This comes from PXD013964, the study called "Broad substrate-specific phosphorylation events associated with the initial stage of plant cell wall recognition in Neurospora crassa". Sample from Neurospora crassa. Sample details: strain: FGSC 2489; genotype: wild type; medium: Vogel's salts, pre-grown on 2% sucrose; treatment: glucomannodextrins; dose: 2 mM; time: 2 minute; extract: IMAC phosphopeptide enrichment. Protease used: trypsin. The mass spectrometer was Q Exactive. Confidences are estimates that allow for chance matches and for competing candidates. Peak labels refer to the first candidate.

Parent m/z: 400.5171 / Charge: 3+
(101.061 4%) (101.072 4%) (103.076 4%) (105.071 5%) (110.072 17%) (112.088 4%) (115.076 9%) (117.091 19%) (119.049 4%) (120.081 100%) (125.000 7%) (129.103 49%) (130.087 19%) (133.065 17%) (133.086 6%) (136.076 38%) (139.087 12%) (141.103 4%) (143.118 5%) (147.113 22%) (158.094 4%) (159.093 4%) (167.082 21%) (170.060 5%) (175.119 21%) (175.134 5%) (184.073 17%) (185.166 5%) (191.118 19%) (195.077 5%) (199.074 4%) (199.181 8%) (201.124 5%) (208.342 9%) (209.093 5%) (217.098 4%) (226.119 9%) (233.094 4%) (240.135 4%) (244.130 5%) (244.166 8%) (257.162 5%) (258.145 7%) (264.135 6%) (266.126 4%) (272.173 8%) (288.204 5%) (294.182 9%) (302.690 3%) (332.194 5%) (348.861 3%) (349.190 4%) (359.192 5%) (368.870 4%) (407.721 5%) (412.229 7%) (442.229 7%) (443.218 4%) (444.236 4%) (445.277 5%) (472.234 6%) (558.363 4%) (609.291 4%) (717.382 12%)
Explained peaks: 101.072 = imm Q, 110.072 = imm H, 120.081 = imm F, 129.103 = y1-18, 130.087 = y1-17, 147.113 = y1, 191.118 = a2, 257.162 = y2-18, 258.145 = y2-17, 359.192 = y6^2+, 407.721 = y7^2+, 412.229 = y3, 442.229 = y8-98^2+, 443.218 = internal PAHH, 717.382 = y6
Best candidate: AFS(ph)PPAHHQK, 0.99
Modified residues: phosphorylation on S3
Chemical formula: C51H75N16O16P
Theoretical neutral mass: 1198.5285 Da
Share of listed intensity explained: 44%
Bond coverage: 4 of 9
Source protein: C3H1-type domain-containing protein (NCU00967, Q7SGF5)
Position in protein: 314-323
Organism: Neurospora crassa
Precursor neutral mass: 1198.529 Da